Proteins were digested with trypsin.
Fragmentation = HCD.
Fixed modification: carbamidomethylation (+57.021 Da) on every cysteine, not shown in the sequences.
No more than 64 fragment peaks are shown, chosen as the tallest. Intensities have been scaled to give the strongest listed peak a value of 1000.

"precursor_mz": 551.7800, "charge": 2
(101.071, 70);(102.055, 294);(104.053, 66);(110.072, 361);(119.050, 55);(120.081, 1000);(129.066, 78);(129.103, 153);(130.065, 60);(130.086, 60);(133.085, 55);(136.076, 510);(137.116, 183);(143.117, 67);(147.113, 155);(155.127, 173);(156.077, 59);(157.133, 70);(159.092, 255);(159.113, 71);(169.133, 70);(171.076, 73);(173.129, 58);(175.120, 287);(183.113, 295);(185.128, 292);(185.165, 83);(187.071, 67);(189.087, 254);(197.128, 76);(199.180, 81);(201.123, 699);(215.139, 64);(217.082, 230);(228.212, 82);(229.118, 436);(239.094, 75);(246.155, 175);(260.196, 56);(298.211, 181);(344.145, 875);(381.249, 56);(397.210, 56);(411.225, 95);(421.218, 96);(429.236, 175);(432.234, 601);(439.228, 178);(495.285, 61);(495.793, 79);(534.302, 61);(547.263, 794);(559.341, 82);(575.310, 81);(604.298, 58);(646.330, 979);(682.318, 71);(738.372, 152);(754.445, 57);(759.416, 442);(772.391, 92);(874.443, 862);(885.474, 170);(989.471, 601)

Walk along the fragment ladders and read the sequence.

The precursor sits at m/z 551.7800 with charge 2+, so the neutral mass is 1101.545 Da.

The y ions, taken from the C-terminus, build up from water plus a proton (19.018):
y1 175.120: +156.102 = R
y2 246.155: +71.035 = A
y3 432.234: +186.079 = W
y4 547.263: +115.029 = a gap consistent with D
y5 646.330: +99.067 = V
y6 759.416: +113.086 = L/I
y7 874.443: +115.027 = D
y8 989.471: +115.028 = D
From the end of the y ladder to the whole peptide (MH+): 113.08 = L/I

b ions read from the N-terminal end; the starting point is a proton (1.007):
b2 229.118: +228.111 = possibly D + L/I, or E + V, or M + P
b3 344.145: +115.027 = D

These singly charged ions give only part of the sequence: LDDLV<gap 115.029>WAR. Mass does not tell L from I, so L stands for either.

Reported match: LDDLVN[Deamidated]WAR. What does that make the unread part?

N[Deamidated] weighs 115.027, for the gap of 115.029.
Its calculated mass is 1101.545 Da, and the precursor gives 1101.545.

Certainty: 99%
Ion assignments:
m/z 159.092: W immonium
m/z 175.120: y1
m/z 201.123: a2
m/z 229.118: b2
m/z 246.155: y2
m/z 344.145: b3
m/z 432.234: y3
m/z 547.263: y4
m/z 646.330: y5
m/z 759.416: y6
m/z 874.443: y7
m/z 989.471: y8